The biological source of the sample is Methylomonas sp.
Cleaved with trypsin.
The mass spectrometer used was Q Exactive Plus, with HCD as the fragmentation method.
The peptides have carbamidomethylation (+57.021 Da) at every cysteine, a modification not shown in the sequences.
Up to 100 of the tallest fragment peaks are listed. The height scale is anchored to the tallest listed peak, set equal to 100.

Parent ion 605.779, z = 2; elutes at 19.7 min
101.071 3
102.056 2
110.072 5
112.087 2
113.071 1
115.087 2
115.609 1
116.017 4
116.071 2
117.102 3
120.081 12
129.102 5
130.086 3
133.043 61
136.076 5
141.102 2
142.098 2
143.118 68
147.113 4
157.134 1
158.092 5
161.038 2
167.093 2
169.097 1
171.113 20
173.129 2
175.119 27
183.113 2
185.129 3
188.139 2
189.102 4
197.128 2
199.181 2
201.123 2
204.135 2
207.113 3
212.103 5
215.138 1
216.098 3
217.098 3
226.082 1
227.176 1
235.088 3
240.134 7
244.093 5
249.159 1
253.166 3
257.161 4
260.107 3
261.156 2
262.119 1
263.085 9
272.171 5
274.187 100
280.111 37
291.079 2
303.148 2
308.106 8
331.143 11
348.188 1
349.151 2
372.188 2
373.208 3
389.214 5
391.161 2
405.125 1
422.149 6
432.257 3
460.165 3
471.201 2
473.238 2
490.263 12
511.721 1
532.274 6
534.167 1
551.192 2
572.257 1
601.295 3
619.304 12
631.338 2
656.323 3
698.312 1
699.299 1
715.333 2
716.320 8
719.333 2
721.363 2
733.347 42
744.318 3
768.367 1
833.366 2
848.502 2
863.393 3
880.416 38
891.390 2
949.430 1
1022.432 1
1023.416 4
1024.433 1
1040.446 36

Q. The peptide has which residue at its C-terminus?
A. Arginine, written R.

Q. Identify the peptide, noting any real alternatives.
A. AVCFNETDVR
Estimated confidence: confident, 99%
Alternative assignments: none found

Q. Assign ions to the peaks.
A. 102.06 = immonium E; 112.09 = immonium R-17; 120.08 = immonium F; 133.04 = immonium C(cam); 143.12 = a2; 158.09 = y1-17; 171.11 = b2; 175.12 = y1; 216.10 = internal NE-28; 226.08 = internal NE-18; 244.09 = internal NE; 257.16 = y2-17; 260.11 = internal VC; 262.12 = internal FN; 274.19 = y2; 280.11 = internal CF-28; 303.15 = a3; 308.11 = internal CF; 331.14 = b3; 372.19 = y3-17; 389.21 = y3; 391.16 = internal FNE; 422.15 = internal CFN; 460.17 = internal NETD; 473.24 = y4-17; 490.26 = y4; 511.72 = y8-18^2+; 551.19 = internal CFNE; 601.30 = y5-18; 619.30 = y5; 715.33 = y6-18; 716.32 = y6-17; 733.35 = y6; 863.39 = y7-17; 880.42 = y7; 1022.43 = y8-18; 1023.42 = y8-17; 1040.45 = y8